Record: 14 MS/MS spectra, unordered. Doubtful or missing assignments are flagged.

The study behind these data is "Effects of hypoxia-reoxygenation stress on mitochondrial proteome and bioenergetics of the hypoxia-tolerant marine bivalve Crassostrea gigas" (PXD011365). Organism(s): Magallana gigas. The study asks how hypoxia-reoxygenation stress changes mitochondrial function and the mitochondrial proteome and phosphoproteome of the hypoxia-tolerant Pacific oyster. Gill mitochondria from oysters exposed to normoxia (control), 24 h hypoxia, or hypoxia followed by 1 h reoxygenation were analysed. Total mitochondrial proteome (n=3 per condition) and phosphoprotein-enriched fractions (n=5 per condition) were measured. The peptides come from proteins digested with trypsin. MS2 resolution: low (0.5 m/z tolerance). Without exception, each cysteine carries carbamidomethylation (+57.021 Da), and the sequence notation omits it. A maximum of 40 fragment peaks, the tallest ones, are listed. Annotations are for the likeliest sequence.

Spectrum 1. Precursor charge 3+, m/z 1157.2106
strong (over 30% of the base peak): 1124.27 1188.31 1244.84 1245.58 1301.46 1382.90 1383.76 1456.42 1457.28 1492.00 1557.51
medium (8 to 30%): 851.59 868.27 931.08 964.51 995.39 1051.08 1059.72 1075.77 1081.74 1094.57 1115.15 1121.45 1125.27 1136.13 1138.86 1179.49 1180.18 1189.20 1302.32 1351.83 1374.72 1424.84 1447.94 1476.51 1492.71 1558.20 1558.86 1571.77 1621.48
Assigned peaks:
- 931.08: y16^2+
- 995.39: y17^2+ +E
- 1059.72: y18^2+ +Q
- 1124.27: y19^2+ +E
- 1188.31: y20^2+ +Q
- 1244.84: y21^2+ +L
- 1301.46: y22^2+ +I
- 1382.90: y23^2+ +Y
- 1456.42: y24^2+ +F
- 1492.00: y25^2+ +A
- 1621.48: y27^2+ +QM
- 868.27: b7
- 1094.57: b9 +IL
- 1351.83: b11 +QE
- 1476.51: b25^2+
- 1115.15: y19-18^2+
- 964.51: b8-17
- 1557.51: y26^2+ or y13
Candidate: INQMAFYILQEQETAMAAEKDNTM[Oxidation]YTEIR at M+1 - low; alternatively INQMAFYILQEQETAM[Oxidation]AAEKDNTMYTEIR at M+1 - very low

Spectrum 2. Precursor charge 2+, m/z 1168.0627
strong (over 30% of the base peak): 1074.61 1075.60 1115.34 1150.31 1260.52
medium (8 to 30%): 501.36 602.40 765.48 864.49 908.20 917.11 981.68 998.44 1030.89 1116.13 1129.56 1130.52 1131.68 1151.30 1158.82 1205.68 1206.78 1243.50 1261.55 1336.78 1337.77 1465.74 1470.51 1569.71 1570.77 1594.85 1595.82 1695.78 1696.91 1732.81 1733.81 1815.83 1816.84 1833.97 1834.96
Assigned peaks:
- 501.36: y5
- 602.40: y6 +T
- 765.48: y7 +Y
- 864.49: y8 +V
- 1074.61: y10 +PI
- 1205.68: y11 +M
- 1336.78: y12 +M
- 1465.74: y13 +E
- 1594.85: y14 +E
- 1695.78: y15 +T
- 917.11: y16^2+ +H
- 981.68: y17^2+ +E
- 998.44: b8
- 1129.56: b9 +M
- 1260.52: b10 +M
- 1470.51: b12 +PI
- 1569.71: b13 +V
- 1732.81: b14 +Y
- 1833.97: b15 +T
- 1815.83: b15-18 or y16-17
- 1158.82: precursor-18^2+
- 1075.60: y10 M+1
- 1130.52: b9 M+1
- 1206.78: y11 M+1
- 1261.55: b10 M+1
- 1337.77: y12 M+1
- 1570.77: b13 M+1
- 1595.82: y14 M+1
- 1696.91: y15 M+1
- 1733.81: b14 M+1
- 1834.96: b15 M+1
Candidate: CLVEHTEEMMPIVYTPTVGK at M+1 - high

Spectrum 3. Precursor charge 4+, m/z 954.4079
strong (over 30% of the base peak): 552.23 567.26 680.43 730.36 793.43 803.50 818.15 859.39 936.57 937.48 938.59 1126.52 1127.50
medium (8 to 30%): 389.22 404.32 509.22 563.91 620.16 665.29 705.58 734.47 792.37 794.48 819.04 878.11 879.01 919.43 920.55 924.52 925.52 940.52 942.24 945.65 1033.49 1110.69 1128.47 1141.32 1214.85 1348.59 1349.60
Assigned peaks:
- 730.36: y6
- 859.39: y7 +E
- 1126.52: y10 +PAV
- 563.91: y10^2+
- 705.58: y13^2+ +PAD
- 818.15: y15^2+ +PQ
- 793.43: b9
- 924.52: b10 +M
- 792.37: b16^2+
- 1033.49: b21^2+
- 940.52: y8-18 or b19-18^2+
- 794.48: b9 M+1
Candidate: AAPPADQAAMDTQEGEGQ[Deamidated]QPADPQPADPAVEEQGMEH - very low; alternatively AAPPADQAAMDTQEGEGQQ[Deamidated]PADPQPADPAVEEQGMEH - very low; alternatively AAPPADQAAMDTQEGEGQQPADPQ[Deamidated]PADPAVEEQGMEH - very low; alternatively AAPPADQAAMDTQEGEGQQPADPQPADPAVEEQGMEH at M+1 - very low

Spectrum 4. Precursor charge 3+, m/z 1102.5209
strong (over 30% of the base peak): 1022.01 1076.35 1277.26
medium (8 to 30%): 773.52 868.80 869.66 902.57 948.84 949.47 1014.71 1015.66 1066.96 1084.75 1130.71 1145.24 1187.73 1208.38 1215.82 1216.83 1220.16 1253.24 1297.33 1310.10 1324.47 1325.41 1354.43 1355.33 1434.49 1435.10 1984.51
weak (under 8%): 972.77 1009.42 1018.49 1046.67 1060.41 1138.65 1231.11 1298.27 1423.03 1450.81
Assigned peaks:
- 773.52: y7
- 902.57: y8 +E
- 1015.66: y9 +I
- 868.80: y15^2+
- 1130.71: y19^2+
- 1215.82: y21^2+ +GI
- 1297.33: y22^2+ +Y
- 1354.43: y23^2+ +N[Deamidated]
- 1423.03: y24^2+ +H
- 949.47: y24^3+
- 972.77: y25^3+ +A
- 1022.01: y26^3+ +F
- 1046.67: b9
- 1018.49: a9
Candidate: LEFAHN[Deamidated]YGITCFDSEYDQVIESIVGNRK - low; alternatively LEFAHNYGITCFDSEYDQVIESIVGNRK at M+1 - very low; alternatively LEFAHNYGITCFDSEYDQ[Deamidated]VIESIVGNRK - very low

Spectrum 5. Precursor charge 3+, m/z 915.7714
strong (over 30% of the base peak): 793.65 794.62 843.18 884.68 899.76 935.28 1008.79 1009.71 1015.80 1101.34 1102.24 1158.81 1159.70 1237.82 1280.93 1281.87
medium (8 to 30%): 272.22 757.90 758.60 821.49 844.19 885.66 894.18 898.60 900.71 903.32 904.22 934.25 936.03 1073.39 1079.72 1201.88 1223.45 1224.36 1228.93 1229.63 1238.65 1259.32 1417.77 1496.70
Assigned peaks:
- 757.90: y15^2+
- 793.65: y16^2+ +A
- 843.18: y17^2+ +V
- 899.76: y18^2+ +L
- 935.28: y19^2+ +A
- 1008.79: y20^2+ +F
- 1073.39: y21^2+ +Q[Deamidated]
- 1101.34: y22^2+ +G
- 1158.81: y23^2+ +D
- 1223.45: y24^2+ +E
- 1280.93: y25^2+ +D
- 1496.70: y15-18
- 272.22: a3
Candidate: LADEDGQ[Deamidated]FALVAACAAGGIGHGM[Oxidation]IVER - very low

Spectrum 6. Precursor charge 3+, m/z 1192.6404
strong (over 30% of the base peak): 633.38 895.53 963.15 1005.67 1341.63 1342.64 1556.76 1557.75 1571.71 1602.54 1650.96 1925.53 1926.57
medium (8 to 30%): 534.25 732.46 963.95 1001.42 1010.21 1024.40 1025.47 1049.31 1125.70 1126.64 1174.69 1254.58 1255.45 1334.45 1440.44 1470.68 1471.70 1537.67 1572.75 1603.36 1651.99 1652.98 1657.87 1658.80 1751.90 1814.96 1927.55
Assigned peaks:
- 1556.76: y14
- 1657.87: y15 +T
- 963.15: y18^2+ +PVA
- 1049.31: y20^2+ +TA
- 1254.58: y24^2+
- 534.25: b10^2+
- 1650.96: b16
- 1010.21: b20^2+
- 1537.67: b30^2+
- 1557.75: y14 M+1
- 1651.99: b16 M+1
- 1658.80: y15 M+1
Candidate: KIEVVQPATTIAQVTAPVATPEDSVVSEIVEPEK at M+1 - very low; alternatively KIEVVQPATTIAQ[Deamidated]VTAPVATPEDSVVSEIVEPEK - very low; alternatively KIEVVQ[Deamidated]PATTIAQVTAPVATPEDSVVSEIVEPEK - very low

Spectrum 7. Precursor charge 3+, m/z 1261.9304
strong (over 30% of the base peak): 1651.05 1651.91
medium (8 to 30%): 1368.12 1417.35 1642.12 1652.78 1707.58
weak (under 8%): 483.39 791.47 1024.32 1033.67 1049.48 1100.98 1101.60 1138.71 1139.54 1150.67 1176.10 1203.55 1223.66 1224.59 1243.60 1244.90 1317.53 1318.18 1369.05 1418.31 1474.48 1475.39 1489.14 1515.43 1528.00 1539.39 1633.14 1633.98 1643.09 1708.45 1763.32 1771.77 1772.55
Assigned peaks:
- 1223.66: y13
- 1024.32: y20^2+
- 1139.54: y22^2+ +DD
- 1317.53: y25^2+ +LNE
- 1417.35: y27^2+ +VT
- 1474.48: y28^2+ +I
- 1651.05: y31^2+ +PQE
- 1707.58: y32^2+ +I
- 1771.77: y33^2+ +Q
- 483.39: b4
- 1150.67: b10
- 1633.14: b30^2+
- 1642.12: y31-18^2+
- 1368.12: y26^2+ or b24^2+
Candidate: LQQIPQEIVTLNEDDDEQLSHDSSSAVATTN[Deamidated]EAGK - low; alternatively LQQIPQEIVTLN[Deamidated]EDDDEQLSHDSSSAVATTNEAGK - very low; alternatively LQQIPQEIVTLNEDDDEQ[Deamidated]LSHDSSSAVATTNEAGK - very low

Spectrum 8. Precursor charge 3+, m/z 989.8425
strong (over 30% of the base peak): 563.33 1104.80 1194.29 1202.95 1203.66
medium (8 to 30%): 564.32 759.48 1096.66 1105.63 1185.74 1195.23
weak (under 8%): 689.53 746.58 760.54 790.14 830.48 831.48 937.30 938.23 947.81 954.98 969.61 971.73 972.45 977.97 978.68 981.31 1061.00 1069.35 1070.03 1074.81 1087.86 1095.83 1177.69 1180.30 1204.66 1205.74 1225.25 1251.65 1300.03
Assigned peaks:
- 563.33: y5
- 759.48: y7 +PV
- 830.48: y8 +A
- 1203.66: y11 +EEN[Deamidated]
- 1104.80: b20^2+
- 1202.95: b22^2+ +PV
- 1251.65: b23^2+ +P
- 1185.74: y11-18
- 1194.29: b22-18^2+
- 564.32: y5 M+1
- 760.54: y7 M+1
- 1204.66: y11 M+1
Candidate: STVINHPPPVNFFISNEEN[Deamidated]APVPPPPR - low; alternatively STVINHPPPVNFFISNEENAPVPPPPR at M+1 - very low; alternatively STVIN[Deamidated]HPPPVNFFISNEENAPVPPPPR - very low

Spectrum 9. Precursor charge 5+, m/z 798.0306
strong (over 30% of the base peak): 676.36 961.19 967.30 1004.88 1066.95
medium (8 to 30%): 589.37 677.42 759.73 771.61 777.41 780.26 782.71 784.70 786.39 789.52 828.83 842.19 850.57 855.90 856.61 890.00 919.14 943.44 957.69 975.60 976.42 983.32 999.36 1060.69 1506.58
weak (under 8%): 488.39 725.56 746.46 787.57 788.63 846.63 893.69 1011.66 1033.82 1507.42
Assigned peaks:
- 589.37: y5
- 676.36: y6 +S
- 789.52: y7 +L
- 975.60: y8 +W
- 488.39: y8^2+
- 983.32: y17^2+
- 1033.82: y18^2+ +T
- 759.73: y20^3+ +PI
- 893.69: b8
- 855.90: b15^2+
- 961.19: b17^2+ +PI
- 1011.66: b18^2+ +T
- 746.46: b20^3+ +IT
- 943.44: b25^3+
- 967.30: b26^3+ +A
- 1506.58: b27^2+ +L
- 1004.88: b27^3+
- 1066.95: b28^3+ +W
- 771.61: y7-18
- 957.69: y8-18
- 788.63: b7-18
- 677.42: y6 M+1
Candidate: ELHVLDVSGNKLEYLPITITNLHLNALWLSENQAK - fairly high

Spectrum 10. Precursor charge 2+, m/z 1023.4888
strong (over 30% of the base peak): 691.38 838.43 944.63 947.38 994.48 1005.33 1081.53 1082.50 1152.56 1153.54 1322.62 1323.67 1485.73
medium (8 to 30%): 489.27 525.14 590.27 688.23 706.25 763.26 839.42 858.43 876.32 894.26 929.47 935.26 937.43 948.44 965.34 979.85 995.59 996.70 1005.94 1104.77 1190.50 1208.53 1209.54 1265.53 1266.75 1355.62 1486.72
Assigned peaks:
- 489.27: y4
- 590.27: y5 +T
- 691.38: y6 +T
- 838.43: y7 +F
- 937.43: y8 +V
- 994.48: y9 +G
- 1081.53: y10 +S
- 1152.56: y11 +A
- 1265.53: y12 +L
- 1322.62: y13 +G
- 1485.73: y14 +Y
- 858.43: y16^2+ +TE
- 944.63: y18^2+ +N[Deamidated]G
- 979.85: y19^2+ +A
- 894.26: b9
- 965.34: b10 +A
- 1208.53: b13 +SGV
- 1355.62: b14 +F
- 706.25: b7-18
- 763.26: b8-18
- 876.32: b9-18
- 947.38: b10-18
- 1190.50: b13-18
- 839.42: y7 M+1
- 948.44: b10-18 M+1
- 995.59: y9 M+1
- 1082.50: y10 M+1
- 1153.54: y11 M+1
- 1209.54: b13 M+1
- 1323.67: y13 M+1
- 1486.72: y14 M+1
Candidate: SAN[Deamidated]GTEYGLASGVFTTDINK - fairly high

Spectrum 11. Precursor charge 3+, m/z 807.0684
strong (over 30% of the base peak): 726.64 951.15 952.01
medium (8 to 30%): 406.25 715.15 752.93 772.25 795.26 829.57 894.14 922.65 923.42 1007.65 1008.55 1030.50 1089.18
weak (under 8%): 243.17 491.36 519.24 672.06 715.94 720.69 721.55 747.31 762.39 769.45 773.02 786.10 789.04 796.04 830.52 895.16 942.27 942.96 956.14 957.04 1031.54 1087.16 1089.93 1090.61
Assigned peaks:
- 715.15: y13^2+
- 772.25: y14^2+ +N[Deamidated]
- 829.57: y15^2+ +N
- 894.14: y16^2+ +E
- 922.65: y17^2+ +G
- 951.15: y18^2+ +G
- 1007.65: y19^2+ +L
- 1089.18: y20^2+ +Y
- 726.64: y20^3+
- 243.17: b2 +LE
- 406.25: b3 +Y
- 519.24: b4 +L
- 762.39: b7 +GGE
- 1030.50: b10-18
- 491.36: a4
- 1031.54: b10-18 M+1
Candidate: LEYLGGENN[Deamidated]GIAVISMERPEAR - very low

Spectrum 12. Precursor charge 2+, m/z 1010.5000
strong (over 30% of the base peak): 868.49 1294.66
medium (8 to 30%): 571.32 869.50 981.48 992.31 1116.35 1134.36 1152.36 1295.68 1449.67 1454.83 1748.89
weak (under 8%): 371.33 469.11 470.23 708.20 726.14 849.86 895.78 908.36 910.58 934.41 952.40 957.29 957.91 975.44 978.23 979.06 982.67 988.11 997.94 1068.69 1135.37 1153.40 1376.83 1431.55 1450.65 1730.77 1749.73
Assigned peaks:
- 371.33: y3 +VPR
- 571.32: y5 +SI
- 868.49: y8 +PTV
- 981.48: y9 +I
- 1068.69: y10 +S
- 1294.66: y12 +PE
- 1454.83: y13 +C
- 910.58: y16^2+ +SM[Oxidation]M
- 726.14: b6
- 952.40: b8 +PE
- 1152.36: b10 +SI
- 1449.67: b13 +PTV
- 1748.89: b16 +SIV
- 957.91: y17-18^2+
- 708.20: b6-18
- 934.41: b8-18
- 1134.36: b10-18
- 1431.55: b13-18
- 1730.77: b16-18
- 869.50: y8 M+1
- 982.67: y9 M+1
- 1135.37: b10-18 M+1
- 1153.40: b10 M+1
- 1295.68: y12 M+1
- 1450.65: b13 M+1
- 1749.73: b16 M+1
Candidate: SISM[Oxidation]MCPESIPTVSIVPR - low; alternatively SISMM[Oxidation]CPESIPTVSIVPR - low

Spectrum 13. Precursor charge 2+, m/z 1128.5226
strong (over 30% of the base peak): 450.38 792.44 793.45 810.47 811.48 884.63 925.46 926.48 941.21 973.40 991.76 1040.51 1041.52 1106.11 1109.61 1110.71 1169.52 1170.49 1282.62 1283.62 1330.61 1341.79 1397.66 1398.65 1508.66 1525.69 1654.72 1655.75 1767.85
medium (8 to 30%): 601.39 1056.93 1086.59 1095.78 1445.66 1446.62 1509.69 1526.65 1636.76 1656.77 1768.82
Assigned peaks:
- 450.38: y3 +FKR
- 810.47: y7
- 925.46: y8 +D
- 1040.51: y9 +D
- 1169.52: y10 +E
- 1282.62: y11 +I
- 1397.66: y12 +D
- 1525.69: y13 +Q
- 1654.72: y14 +E
- 1767.85: y15 +I
- 884.63: y15^2+
- 941.21: y16^2+ +L
- 991.76: y17^2+ +T
- 601.39: b6
- 973.40: b9 +EQD
- 1086.59: b10 +I
- 1330.61: b12 +ED
- 1445.66: b13 +D
- 792.44: y7-18
- 1636.76: y14-18
- 811.48: y7 M+1
- 926.48: y8 M+1
- 1041.52: y9 M+1
- 1170.49: y10 M+1
- 1283.62: y11 M+1
- 1398.65: y12 M+1
- 1446.62: b13 M+1
- 1526.65: y13 M+1
- 1655.75: y14 M+1
- 1768.82: y15 M+1
Candidate: SGETLIEQDIEDDTSGDFKR at M+1 - high

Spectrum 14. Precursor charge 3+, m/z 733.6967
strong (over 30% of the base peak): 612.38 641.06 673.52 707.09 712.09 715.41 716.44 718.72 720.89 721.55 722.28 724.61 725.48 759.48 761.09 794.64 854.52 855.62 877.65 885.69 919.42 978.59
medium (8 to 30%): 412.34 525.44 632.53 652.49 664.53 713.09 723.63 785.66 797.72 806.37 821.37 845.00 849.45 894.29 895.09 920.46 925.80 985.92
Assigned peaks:
- 412.34: y4
- 525.44: y5 +L
- 612.38: y6 +S
- 725.48: y7 +L
- 854.52: y8 +Q[Deamidated]
- 641.06: y12^2+
- 720.89: y13^2+ +C
- 985.92: y17^2+
- 759.48: b6
- 919.42: b7 +C
- 673.52: b11^2+
- 794.64: b13^2+ +Q[Deamidated]L
- 894.29: b15^2+ +SL
- 978.59: b17^2+ +PA
- 664.53: b11-18^2+
- 785.66: y14^2+ or b13-18^2+
- 920.46: b7 M+1
Candidate: DICKLECPSNQQ[Deamidated]LSLPAPK - medium; alternatively DICKLECPSN[Deamidated]QQLSLPAPK - very low; alternatively DICKLECPSNQ[Deamidated]QLSLPAPK - very low